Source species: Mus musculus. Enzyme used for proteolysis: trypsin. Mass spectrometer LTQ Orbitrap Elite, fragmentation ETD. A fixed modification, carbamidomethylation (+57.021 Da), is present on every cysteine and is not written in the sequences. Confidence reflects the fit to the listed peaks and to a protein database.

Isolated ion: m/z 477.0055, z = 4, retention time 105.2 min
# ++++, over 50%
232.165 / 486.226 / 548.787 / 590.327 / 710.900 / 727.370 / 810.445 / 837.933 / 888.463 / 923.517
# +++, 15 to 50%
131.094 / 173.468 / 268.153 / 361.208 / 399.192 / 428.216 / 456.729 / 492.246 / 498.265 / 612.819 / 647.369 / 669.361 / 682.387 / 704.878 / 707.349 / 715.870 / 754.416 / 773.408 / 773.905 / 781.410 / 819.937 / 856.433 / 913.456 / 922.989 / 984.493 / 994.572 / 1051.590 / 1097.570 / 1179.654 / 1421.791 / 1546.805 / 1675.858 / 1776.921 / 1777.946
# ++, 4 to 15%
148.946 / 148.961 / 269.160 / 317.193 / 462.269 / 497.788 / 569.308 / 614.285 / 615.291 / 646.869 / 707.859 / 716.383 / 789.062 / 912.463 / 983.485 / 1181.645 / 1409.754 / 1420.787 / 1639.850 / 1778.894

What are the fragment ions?
131.094 (z(1)); 232.165 (c(2)); 268.153 (z(2)); 269.160 (z(2)+H); 361.208 (c(3)); 399.192 (z(3)); 428.216 (z(7)²⁺); 456.729 (z(8)²⁺); 462.269 (c(8)²⁺); 486.226 (z(4)); 492.246 (z(9)²⁺); 497.788 (c(9)²⁺); 498.265 (c(4)); 548.787 (z(10)²⁺); 569.308 (c(5)); 590.327 (c(11)²⁺); 612.819 (z(11)²⁺); 614.285 (z(5)); 615.291 (z(5)+H); 646.869 (c(12)²⁺); 669.361 (z(12)²⁺); 682.387 (c(6)); 704.878 (z(13)²⁺); 710.900 (c(13)²⁺); 727.370 (z(6)); 754.416 (c(14)²⁺); 773.408 (z(14)²⁺); 773.905 (z(14)²⁺ iso1); 810.445 (c(7)); 819.937 (c(15)²⁺); 837.933 (z(15)²⁺); 856.433 (z(7)+H); 888.463 (c(16)²⁺); 913.456 (z(8)+H); 983.485 (z(9)); 984.493 (z(9)+H); 994.572 (c(9)); 1051.590 (c(10)); 1179.654 (c(11)); 1409.754 (z(13)+H); 1420.787 (c(13)); 1675.858 (z(15)+H)

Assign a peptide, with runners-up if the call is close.
TLEHALQLAGQLQSMHK (very high)

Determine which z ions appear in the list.
z1, z2, z3, z4, z5, z6, z7, z8, z9, z10, z11, z12, z13, z14 and z15.

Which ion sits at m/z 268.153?
m/z 268.153 represents z(2), namely the last 2 residues (HK), charge 1+.